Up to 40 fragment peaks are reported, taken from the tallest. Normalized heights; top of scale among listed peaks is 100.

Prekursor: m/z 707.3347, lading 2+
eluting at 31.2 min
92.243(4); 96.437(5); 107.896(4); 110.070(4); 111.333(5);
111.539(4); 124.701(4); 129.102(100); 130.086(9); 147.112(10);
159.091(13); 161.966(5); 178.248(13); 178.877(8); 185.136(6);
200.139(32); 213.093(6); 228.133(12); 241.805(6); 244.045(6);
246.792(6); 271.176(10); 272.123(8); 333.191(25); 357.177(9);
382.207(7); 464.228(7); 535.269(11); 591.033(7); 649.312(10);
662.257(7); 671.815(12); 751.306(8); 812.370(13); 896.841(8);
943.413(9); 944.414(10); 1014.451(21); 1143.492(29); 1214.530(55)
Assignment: AKAEAMYNAMWK (99%)
Modifications: none; Theoretical neutral mass: 1412.6581 Da; Mass error: -2.3 ppm; Explained intensity: 74%; Bond coverage: 11 of 11; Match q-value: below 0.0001; Observed mass: 1412.655 Da; Order not shown by the fragments: none
Peaks accounted for: y1-H2O 129.102 | y10 1214.530 | b2 200.139 | y9 1143.492 | y2 333.191 | y8 1014.451 | y6 812.370 | immonium W 159.091 | y11^2 671.815 | y4 535.269 | y7 M+1 944.414 | b3 271.176 | y1 147.112 | y5 649.312 | y1-NH3 130.086 | y7 943.413 | internal-AEA 272.123 | y3 464.228 | b4-H2O 382.207

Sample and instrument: The sample material stems from Prevotella intermedia ATCC 25611 = DSM 20706. Conditions of this sample: strain: ATCC 25611. Proteins were cut into peptides with trypsin. Instrument | Orbitrap Fusion Lumos.